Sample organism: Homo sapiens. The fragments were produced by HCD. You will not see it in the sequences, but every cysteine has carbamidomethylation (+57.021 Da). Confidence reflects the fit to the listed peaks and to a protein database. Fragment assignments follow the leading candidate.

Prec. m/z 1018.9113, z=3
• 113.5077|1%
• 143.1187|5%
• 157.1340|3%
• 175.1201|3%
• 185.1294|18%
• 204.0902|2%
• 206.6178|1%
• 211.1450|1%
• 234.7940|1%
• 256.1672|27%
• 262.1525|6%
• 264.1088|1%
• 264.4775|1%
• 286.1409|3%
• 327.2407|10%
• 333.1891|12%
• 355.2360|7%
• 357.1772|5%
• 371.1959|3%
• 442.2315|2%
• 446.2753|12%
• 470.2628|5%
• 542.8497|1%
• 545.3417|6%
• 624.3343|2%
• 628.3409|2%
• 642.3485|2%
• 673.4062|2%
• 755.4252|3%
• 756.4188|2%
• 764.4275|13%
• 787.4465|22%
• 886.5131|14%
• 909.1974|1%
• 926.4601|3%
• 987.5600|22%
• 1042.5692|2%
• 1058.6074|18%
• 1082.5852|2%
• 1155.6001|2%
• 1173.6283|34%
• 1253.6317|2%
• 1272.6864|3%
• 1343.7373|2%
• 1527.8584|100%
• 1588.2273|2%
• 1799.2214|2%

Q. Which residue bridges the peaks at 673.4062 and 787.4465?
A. Measured gap 114.0403 versus residue mass 114.0429: a match to asparagine (N).

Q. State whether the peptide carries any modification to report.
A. Yes, namely carbamylation on the N-terminus.

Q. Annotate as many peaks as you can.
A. y1 at 175.1201, y2 at 262.1525, y3 at 333.1891, y4 at 446.2753, y5 at 545.3417, y6 at 673.4062, y7 at 787.4465, y8 at 886.5131, y9 at 987.5600, y10 at 1058.6074, y11 at 1173.6283, y12 at 1272.6864, y13 at 1343.7373, b14 at 1527.8584, b14 2+ at 764.4275, y11-H2O at 1155.6001, y12-NH3 2+ at 628.3409, b14-H2O 2+ at 755.4252, internal LA-CO at 157.1340, internal LA at 185.1294, internal LAA at 256.1672, internal AVD at 286.1409, internal LAAV at 355.2360, internal AAVD at 357.1772

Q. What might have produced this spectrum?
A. [Carbamyl]-AASEVKEQTKGKVKLAAVDATVNQVLASR
Reliability: 0.98

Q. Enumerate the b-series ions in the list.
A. b14.

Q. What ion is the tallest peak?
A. The peak at m/z 1527.8584 is b14: the first 14 residues (AASEVKEQTKGKVK), charge 1+.

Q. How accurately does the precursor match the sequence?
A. Theoretical m/z = 1018.9017, thus error = +9.4 ppm.

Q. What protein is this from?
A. Protein disulfide-isomerase A6 (PDIA6, Q15084), residues 203 to 231.